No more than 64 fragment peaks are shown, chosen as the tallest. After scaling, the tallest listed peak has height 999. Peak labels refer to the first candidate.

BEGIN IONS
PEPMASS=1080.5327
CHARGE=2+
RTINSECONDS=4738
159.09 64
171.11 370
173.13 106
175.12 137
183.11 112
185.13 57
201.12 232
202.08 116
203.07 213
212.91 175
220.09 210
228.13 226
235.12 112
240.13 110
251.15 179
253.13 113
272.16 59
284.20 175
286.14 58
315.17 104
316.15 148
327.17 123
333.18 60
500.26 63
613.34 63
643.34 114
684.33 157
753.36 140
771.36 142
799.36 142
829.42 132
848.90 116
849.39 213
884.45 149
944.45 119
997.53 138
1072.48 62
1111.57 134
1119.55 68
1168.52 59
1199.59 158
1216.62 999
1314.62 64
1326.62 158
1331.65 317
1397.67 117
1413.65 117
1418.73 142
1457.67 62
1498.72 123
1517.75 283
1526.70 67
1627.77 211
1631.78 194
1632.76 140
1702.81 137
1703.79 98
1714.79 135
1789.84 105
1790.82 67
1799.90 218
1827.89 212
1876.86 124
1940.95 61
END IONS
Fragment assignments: 220.09 [y2], 333.18 [y3], 1119.55 [y10], 1216.62 [y11], 1331.65 [y12], 1517.75 [y13], 1631.78 [y14], 1702.81 [y15], 1789.84 [y16], 1876.86 [y17], 171.11 [b2], 284.20 [b3], 643.34 [b7], 829.42 [b8], 944.45 [b9], 1326.62 [b12], 1397.67 [b13], 1498.72 [b14], 1627.77 [b15], 1714.79 [b16], 1827.89 [b17], 1940.95 [b18], 202.08 [y2-H2O], 203.07 [y2-NH3], 315.17 [y3-H2O], 316.15 [y3-NH3], 1199.59 [y11-NH3], 1314.62 [y12-NH3], 848.90 [b16-H2O(2+)], 849.39 [b16-NH3(2+)], 1799.90 [a17], 173.13 [LS-CO internal], 183.11 [LS-H2O internal], 185.13 [AL internal], 201.12 [LS internal], 228.13 [LN internal], 272.16 [ALS internal], 684.33 [PERATE internal], 159.09 [Imm-W]
Peptide matches:
#1 VALSSANWDPERATESLLNS [99%]
Calculated mass: 2159.0495 Da
Mass error: +0.6 ppm
Cleavages seen: 16 of 19
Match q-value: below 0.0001
Taxon: Dreissena polymorpha
Observed mass: 2159.051 Da

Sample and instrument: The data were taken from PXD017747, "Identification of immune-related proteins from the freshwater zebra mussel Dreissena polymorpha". The biological material was derived from Dreissena polymorpha. The proteins had been digested by trypsin. Spectrometer: Q Exactive HF.